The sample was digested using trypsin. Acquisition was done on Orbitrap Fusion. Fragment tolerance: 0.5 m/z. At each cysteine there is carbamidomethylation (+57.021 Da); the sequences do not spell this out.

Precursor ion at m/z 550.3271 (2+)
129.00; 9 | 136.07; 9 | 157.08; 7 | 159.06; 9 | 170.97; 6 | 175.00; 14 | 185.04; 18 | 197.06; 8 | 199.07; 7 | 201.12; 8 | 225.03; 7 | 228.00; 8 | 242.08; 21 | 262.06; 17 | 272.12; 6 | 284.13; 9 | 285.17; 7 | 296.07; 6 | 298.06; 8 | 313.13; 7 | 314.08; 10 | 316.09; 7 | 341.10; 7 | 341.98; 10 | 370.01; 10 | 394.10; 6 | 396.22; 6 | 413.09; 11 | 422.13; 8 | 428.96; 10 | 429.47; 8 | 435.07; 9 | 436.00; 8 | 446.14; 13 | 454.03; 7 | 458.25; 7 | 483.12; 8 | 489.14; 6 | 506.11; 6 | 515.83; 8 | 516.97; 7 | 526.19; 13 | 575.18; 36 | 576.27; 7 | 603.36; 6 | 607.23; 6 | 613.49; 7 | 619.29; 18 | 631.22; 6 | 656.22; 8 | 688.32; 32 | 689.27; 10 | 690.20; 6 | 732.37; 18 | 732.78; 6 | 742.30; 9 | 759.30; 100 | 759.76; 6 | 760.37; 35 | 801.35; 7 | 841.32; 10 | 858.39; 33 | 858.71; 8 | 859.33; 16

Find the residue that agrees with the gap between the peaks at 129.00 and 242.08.
Observed 113.08, residue mass 113.08, matched to leucine or isoleucine (L/I).

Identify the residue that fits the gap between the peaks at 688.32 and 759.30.
The interval measures 70.98 and matches alanine (A), residue mass 71.04.

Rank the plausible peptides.
GALVALELASR - confident

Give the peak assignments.
129.00 b2+ | 157.08 y1-H2O+ | 175.00 y1+ | 242.08 b3+ | 262.06 y2+ | 313.13 a4+ | 316.09 y3-NH3+ | 341.10 b4+ | 394.10 b5-H2O+ | 446.14 y4+ | 575.18 y5+ | 576.27 y5+ isotope | 688.32 y6+ | 689.27 y6+ isotope | 742.30 y7-NH3+ | 759.30 y7+ | 858.39 y8+